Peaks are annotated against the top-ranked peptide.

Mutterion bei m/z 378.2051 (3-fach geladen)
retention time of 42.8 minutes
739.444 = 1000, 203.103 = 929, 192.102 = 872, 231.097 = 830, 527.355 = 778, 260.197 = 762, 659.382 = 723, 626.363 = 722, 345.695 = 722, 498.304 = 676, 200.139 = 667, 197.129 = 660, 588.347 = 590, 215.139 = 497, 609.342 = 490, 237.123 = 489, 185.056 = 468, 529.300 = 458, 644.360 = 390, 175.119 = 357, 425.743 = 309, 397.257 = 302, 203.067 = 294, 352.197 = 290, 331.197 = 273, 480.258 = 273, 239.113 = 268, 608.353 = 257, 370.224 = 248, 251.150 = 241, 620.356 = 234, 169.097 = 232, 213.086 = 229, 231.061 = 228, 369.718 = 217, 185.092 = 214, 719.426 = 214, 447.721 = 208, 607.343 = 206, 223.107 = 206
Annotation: 260.197 (y2 +IK); 397.257 (y3 +H); 498.304 (y4 +T); 626.363 (y5 +Q); 739.444 (y6 +I); 370.224 (y6²⁺); 608.353 (y5-H2O); 609.342 (y5-NH3); 425.743 (y7-H2O²⁺); 237.123 (a2); 352.197 (int(THI)); 480.258 (int(IQTH))
Proposed sequence: YTEIQTHIK
Conf.: 99%
PTMs: none; Explained intensity: 32%; Protein match: CRISPR type III-associated protein domain-containing protein (aq_385, O66706); Organism: Aquifex aeolicus; Neutral mass: 1131.593 Da; Order not fixed by the main ion series: Y1-E3, I8-K9

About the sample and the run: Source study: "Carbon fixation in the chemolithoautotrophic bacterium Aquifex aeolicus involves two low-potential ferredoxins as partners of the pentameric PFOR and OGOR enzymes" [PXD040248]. Sample source (organism): Aquifex aeolicus. Enzymatic digestion was performed using trypsin. Mass spectrometer Q Exactive, fragmentation HCD.